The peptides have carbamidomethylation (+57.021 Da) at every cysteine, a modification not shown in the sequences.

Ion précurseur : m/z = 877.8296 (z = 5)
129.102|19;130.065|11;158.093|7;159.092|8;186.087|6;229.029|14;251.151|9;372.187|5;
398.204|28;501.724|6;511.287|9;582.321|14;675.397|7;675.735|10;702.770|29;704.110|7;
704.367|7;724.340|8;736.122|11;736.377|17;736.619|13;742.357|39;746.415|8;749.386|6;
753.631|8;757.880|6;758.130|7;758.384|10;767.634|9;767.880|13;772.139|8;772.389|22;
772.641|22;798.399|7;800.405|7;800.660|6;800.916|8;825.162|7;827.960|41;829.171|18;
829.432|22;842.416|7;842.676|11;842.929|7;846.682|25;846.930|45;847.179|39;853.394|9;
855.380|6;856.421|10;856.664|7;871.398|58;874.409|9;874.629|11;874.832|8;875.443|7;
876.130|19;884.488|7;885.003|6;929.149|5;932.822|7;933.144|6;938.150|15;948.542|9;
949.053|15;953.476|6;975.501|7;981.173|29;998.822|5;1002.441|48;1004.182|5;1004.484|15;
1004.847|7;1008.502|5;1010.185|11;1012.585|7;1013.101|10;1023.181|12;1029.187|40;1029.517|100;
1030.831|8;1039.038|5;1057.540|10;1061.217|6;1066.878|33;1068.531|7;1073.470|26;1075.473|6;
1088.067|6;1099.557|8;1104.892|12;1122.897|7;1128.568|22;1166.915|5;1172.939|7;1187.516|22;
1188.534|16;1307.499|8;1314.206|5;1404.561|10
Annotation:
- imm W, 159.092
- internal SGLN, 372.187
- y3, 398.204
- y8^2+, 501.724
- y4, 511.287
- y5, 582.321
- b17^3+, 675.397
- b17^3+ 13C, 675.735
- y6-H2O, 724.340
- y6, 742.357
- b14^2+, 827.960
- y7-H2O, 853.394
- y7, 871.398
- b22^3+, 876.130
- b15^2+, 884.488
- b23^3+, 938.150
- b16^2+, 948.542
- b24^3+, 981.173
- y8, 1002.441
- b25^3+, 1010.185
- b17^2+, 1012.585
- b26^3+, 1029.187
- b26^3+ 13C, 1029.517
- b27^3+, 1066.878
- y9, 1073.470
- b28^3+, 1104.892
- b29^3+, 1128.568
- y10, 1187.516
Potential peptides:
1. KLQNQRGGRIFLQDIKKPDCDDWESGLNAMECALHLE (0.90)
Chemical formula: C187H298N56O60S3
Calculated mass: 4384.1151 Da
Precursor mass error: -0.8 ppm
Taxon: Homo sapiens
Measured neutral mass: 4384.112 Da
Residues the ladder does not order: K1-D14, P18-D22, H35-E37

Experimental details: The material is from Homo sapiens. Sample conditions: material: frontal cortex; clinical group: Alzheimer's disease. Proteolysis was carried out with Lys-N. Recorded with HCD fragmentation (instrument: Orbitrap Eclipse).